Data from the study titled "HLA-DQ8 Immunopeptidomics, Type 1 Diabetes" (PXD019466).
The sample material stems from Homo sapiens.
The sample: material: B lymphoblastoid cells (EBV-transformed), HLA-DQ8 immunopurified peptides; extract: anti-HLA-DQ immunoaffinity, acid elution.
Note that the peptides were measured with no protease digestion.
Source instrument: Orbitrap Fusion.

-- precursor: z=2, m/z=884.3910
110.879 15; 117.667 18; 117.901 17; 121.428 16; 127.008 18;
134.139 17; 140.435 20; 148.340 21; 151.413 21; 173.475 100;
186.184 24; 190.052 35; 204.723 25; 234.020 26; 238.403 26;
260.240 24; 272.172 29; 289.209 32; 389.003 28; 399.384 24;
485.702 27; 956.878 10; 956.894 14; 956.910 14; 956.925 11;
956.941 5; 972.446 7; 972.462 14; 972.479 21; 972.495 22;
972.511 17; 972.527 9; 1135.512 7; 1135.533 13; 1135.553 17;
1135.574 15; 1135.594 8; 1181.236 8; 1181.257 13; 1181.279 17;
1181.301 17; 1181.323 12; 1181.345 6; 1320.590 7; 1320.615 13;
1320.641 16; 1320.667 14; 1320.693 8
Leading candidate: [Acetyl]-M[Oxidation]EEGQYSEIEELPR (90%)
PTMs: acetylation on the N-terminus and oxidation on M1; Formula: C74H114N18O30S; Intensity explained: 13%; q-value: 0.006; From protein: Low affinity immunoglobulin epsilon Fc receptor (FCER2, P06734); Protein's organism: Homo sapiens; Precursor neutral mass: 1766.767 Da; Residues the ladder does not order: G4-Q5, S7-L12, P13-R14
Fragment matches: b1 = 190.052 | y2 = 272.172 | y8 = 972.495 | y9 = 1135.553 | y11 = 1320.641